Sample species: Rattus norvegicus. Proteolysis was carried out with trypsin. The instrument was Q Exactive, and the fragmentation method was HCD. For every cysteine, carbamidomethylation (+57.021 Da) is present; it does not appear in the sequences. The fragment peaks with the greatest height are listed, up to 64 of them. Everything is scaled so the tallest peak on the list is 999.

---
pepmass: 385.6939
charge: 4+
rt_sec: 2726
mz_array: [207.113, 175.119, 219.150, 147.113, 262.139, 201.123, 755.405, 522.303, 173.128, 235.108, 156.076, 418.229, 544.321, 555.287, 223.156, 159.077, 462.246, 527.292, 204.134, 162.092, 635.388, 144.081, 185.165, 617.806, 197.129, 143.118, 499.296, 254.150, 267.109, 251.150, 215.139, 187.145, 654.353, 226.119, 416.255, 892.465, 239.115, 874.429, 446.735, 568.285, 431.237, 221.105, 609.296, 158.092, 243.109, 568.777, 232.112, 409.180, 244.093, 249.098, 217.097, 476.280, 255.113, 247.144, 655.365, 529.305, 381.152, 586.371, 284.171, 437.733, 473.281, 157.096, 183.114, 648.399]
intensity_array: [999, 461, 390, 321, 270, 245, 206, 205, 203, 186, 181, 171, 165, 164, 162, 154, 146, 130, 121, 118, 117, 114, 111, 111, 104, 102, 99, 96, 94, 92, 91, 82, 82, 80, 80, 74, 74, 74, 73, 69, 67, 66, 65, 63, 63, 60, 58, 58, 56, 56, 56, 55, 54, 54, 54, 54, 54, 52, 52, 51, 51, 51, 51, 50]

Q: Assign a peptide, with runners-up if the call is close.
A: ASFVNEHTVHGVDK, 0.99

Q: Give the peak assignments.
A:
y1 147.113
b2 159.077
y2 262.139
NEH internal 381.152
HGVD internal 409.180
y4 418.229
y8-H2O++ 437.733
y8++ 446.735
y5 555.287
y10++ 568.285
y11-NH3++ 609.296
y11++ 617.806
y6 654.353
y7 755.405
y8 892.465

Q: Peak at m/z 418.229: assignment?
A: The peak at m/z 418.229 is assigned to y4, which represents the last 4 residues (GVDK), charge 1+.

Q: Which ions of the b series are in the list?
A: b2.

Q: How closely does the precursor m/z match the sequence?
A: Error in ppm: -0.8 (calculated m/z 385.6942).

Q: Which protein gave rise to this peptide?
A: Thioredoxin reductase 2, mitochondrial (Txnrd2, Q9Z0J5), residues 161 to 174.